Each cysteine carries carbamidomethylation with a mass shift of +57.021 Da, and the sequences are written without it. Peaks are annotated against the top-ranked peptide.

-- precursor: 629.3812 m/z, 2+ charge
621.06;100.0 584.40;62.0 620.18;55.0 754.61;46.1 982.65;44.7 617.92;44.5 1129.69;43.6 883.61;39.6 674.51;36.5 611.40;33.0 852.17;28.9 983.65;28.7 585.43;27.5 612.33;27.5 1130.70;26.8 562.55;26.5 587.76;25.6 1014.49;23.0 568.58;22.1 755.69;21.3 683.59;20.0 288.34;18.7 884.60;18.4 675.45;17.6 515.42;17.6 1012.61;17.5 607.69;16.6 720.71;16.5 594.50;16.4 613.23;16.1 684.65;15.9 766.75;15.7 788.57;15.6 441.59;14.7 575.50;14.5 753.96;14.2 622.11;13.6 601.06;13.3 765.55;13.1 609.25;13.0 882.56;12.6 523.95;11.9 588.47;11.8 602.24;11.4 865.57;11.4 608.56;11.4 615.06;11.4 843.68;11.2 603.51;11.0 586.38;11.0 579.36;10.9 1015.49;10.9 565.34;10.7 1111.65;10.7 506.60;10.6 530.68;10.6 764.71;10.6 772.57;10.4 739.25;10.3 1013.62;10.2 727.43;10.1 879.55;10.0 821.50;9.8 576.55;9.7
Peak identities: 584.40 y5, 683.59 y6 +V, 754.61 y7 +A, 883.61 y8 +E, 982.65 y9 +V, 1129.69 y10 +F, 575.50 b5, 674.51 b6 +V, 1012.61 b9 +PQI, 1111.65 b10 +V, 865.57 y8-18, 882.56 b8-17, 620.18 prec-18^2, 585.43 y5+i, 675.45 b6+i, 755.69 y7+i, 884.60 y8+i, 983.65 y9+i, 1013.62 b9+i, 1130.70 y10+i
Putative IDs:
#1 KFVEAVPQIVK - 99%
Modified residues: none
Molecular formula: C60H100N14O15
Bond coverage: 8 of 10
Neutral mass: 1256.748 Da

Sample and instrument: Organism(s): Magallana gigas. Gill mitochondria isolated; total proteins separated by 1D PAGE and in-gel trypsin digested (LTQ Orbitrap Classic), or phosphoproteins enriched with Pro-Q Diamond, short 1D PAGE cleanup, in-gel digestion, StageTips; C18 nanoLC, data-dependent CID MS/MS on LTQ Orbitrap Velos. Recorded for this sample: material: gill mitochondria; extract: phosphoprotein-enriched mitochondrial proteins. The proteins had been digested by trypsin. Fragments were measured at unit resolution, so match them within 0.5 m/z.